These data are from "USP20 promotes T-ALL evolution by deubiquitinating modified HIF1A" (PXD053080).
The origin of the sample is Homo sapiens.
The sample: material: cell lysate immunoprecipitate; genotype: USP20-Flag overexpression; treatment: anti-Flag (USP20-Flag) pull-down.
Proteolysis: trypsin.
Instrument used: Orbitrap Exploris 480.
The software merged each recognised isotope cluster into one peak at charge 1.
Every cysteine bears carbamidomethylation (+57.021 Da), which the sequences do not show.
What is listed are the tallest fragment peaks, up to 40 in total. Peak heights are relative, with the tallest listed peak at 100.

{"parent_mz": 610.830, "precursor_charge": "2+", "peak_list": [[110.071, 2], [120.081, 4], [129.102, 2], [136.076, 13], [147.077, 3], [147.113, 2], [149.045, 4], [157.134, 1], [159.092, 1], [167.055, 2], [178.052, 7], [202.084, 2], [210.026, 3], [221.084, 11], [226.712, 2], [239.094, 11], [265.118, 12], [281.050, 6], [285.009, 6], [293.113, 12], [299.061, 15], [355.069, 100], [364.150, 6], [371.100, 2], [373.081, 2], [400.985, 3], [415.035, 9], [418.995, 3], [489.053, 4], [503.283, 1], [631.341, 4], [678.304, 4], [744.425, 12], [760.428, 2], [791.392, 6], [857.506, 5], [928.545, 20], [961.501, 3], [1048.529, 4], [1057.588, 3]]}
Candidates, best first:
  YEAIIQNLEK	99%
Modified residues: none
Chemical formula: C55H89N13O18
Theoretical neutral mass: 1219.6449 Da
Backbone bonds with an ion: 7 of 9
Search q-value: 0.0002
Protein's organism: Homo sapiens
Observed mass: 1219.645 Da
Residues the ladder does not order: N7-E9
Fragment assignments: 928.545 y8, 136.076 imm Y, 265.118 a2, 744.425 y6, 293.113 b2, 364.150 b3, 857.506 y7, 631.341 y5, 1057.588 y9, 129.102 y1-H2O, 147.113 y1, 503.283 y4